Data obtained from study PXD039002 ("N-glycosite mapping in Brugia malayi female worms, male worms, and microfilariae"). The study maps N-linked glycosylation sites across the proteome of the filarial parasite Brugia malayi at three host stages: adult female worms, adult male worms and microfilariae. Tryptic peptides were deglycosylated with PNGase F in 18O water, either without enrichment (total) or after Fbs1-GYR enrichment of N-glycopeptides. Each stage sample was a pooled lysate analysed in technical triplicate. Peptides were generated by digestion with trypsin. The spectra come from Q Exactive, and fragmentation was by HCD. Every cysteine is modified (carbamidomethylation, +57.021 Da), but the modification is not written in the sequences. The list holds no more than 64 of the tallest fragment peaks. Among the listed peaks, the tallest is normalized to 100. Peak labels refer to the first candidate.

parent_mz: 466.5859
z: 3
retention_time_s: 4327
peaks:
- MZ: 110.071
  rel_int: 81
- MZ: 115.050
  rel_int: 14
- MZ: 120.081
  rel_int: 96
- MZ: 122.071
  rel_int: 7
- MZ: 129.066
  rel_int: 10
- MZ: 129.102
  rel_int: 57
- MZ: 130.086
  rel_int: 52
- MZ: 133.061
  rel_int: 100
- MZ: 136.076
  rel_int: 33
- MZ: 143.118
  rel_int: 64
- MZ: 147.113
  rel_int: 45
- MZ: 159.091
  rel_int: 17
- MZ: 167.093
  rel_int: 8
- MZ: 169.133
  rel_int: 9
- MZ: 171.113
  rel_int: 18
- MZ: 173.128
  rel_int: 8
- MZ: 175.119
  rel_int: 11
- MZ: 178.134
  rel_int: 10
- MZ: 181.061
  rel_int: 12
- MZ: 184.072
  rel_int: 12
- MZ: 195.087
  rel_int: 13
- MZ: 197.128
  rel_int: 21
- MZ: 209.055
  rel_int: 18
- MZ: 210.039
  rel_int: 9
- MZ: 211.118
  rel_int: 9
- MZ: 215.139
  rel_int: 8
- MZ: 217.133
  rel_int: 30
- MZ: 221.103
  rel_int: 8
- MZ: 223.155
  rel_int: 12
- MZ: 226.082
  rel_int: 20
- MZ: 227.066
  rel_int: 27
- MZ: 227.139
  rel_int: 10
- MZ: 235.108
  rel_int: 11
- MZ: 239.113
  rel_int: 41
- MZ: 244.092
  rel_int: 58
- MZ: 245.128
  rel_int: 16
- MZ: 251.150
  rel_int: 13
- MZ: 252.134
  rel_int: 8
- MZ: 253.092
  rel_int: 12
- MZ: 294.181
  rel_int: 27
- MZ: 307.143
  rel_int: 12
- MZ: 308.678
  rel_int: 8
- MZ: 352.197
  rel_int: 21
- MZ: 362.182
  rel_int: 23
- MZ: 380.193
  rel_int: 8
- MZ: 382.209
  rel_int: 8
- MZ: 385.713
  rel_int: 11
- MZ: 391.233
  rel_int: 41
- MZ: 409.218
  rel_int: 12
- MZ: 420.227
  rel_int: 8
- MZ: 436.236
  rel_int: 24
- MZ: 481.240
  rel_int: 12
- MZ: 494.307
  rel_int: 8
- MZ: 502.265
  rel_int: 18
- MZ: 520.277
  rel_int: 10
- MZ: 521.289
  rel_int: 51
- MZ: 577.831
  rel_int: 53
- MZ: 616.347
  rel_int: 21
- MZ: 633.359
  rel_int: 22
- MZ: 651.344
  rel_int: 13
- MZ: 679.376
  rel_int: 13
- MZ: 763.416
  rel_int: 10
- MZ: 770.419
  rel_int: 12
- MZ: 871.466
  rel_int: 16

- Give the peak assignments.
  147.113 is y1; 294.181 is y2; 391.233 is y3; 520.277 is y4; 633.359 is y5; 770.419 is y6; 385.713 is y6^2; 871.466 is y7; 436.236 is y7^2; 521.289 is y9^2; 577.831 is y10^2; 244.092 is b2; 129.102 is y1-18; 130.086 is y1-17; 502.265 is y4-18; 226.082 is b2-18; 227.066 is b2-17; 143.118 is int(LG-28); 171.113 is int(LG); 197.128 is int(IT-18); 211.118 is int(TH-28); 215.139 is int(IT); 217.133 is int(PF-28); 221.103 is int(TH-18); 223.155 is int(HI-28); 239.113 is int(TH); 245.128 is int(PF); 251.150 is int(HI); 352.197 is int(ITH); 362.182 is int(HIE-18); 380.193 is int(HIE); 409.218 is int(GITH); 481.240 is int(THIE); 110.071 is imm. H; 120.081 is imm. F

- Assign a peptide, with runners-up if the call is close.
  - DQLGITHIEPFK, probability 99%

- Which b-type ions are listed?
  b2.

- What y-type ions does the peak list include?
  y1, y2, y3, y4, y5, y6, y7, y9 and y10.

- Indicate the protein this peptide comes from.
  Coatomer subunit alpha (bma-copa-1, A0A0H5S3R0), residues 960 to 971; number of other genes with the same peptide: 1.

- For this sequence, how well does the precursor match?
  The calculated m/z comes out at 466.5856, for an error of +0.6 ppm.